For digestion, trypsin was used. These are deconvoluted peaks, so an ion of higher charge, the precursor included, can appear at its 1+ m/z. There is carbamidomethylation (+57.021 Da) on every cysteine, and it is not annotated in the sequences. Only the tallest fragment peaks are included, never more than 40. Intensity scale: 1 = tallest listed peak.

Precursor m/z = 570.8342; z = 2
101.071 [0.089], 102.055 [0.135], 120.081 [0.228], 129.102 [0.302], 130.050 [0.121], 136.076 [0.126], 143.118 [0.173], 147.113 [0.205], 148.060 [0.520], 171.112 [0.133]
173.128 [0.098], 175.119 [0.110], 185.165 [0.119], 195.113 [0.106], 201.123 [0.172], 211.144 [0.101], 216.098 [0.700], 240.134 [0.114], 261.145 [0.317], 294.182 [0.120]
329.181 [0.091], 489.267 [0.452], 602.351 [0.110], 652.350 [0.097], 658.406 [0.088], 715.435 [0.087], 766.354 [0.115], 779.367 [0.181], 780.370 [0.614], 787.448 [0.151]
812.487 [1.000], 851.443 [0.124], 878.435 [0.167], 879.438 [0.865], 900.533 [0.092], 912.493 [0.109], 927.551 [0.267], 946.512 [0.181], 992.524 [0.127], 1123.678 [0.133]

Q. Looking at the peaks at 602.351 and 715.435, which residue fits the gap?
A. The interval measures 113.084 and matches leucine or isoleucine (L/I), residue mass 113.084.

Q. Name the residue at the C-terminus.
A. K, that is, lysine.

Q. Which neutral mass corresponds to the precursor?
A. By the relation M = (m/z − 1.00728) × 2, M is 1139.654 Da.

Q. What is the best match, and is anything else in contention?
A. TNLPIIPSSAK
Estimated confidence: confident
Other possibilities: n/a

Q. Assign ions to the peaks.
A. 147.113 y1 +K | 489.267 y5 | 602.351 y6 +I | 715.435 y7 +I | 812.487 y8 +P | 216.098 b2 +TN | 329.181 b3 +L | 129.102 y1-H2O | 201.123 y2-NH3